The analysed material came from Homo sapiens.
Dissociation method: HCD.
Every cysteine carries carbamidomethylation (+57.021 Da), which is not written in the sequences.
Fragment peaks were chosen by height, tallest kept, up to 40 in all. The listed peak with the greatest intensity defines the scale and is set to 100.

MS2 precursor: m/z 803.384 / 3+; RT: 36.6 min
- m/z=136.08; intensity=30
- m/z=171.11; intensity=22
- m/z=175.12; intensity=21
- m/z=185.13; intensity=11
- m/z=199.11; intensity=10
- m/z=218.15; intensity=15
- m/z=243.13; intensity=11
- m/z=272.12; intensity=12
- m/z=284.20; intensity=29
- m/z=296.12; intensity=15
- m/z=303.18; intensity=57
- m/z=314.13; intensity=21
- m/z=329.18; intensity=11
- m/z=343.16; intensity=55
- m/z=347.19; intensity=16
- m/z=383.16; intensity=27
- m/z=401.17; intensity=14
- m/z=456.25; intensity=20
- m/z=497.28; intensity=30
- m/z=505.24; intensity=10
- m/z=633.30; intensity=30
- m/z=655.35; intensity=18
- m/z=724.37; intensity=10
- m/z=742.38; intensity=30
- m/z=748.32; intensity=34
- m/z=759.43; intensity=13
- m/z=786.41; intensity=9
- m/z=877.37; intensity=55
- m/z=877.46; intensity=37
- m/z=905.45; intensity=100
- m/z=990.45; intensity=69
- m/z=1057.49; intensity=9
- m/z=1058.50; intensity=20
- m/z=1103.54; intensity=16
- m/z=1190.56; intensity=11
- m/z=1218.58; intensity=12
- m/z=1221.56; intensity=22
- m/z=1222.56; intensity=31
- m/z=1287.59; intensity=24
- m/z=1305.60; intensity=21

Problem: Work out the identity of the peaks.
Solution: 905.45 = b7, 990.45 = y8, 303.18 = y2, 877.37 = y7, 877.46 = a7, 748.32 = y6, 633.30 = y5, 136.08 = imm(Y), 742.38 = b6, 1287.59 = b11-18, 171.11 = int PT-28, 1305.60 = b11, 314.13 = int PTD, 175.12 = y1, 655.35 = b5, 1103.54 = b9, 296.12 = int PTD-18, 401.17 = int PTDS, 1218.58 = b10, 1190.56 = y10, 243.13 = int IE, 199.11 = int PT, 724.37 = b6-18, 505.24 = y4

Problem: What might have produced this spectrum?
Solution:
#1 RQQIESYPTDSILEDQSDQR (prob. 0.99)

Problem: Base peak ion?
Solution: Ion b7 is the peak at m/z 905.45: the first 7 residues (RQQIESY), charge 1+.

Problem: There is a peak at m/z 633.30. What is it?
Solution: m/z 633.30 represents y5, namely the last 5 residues (QSDQR), charge 1+.

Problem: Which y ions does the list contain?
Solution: y1, y2, y4, y5, y6, y7, y8 and y10.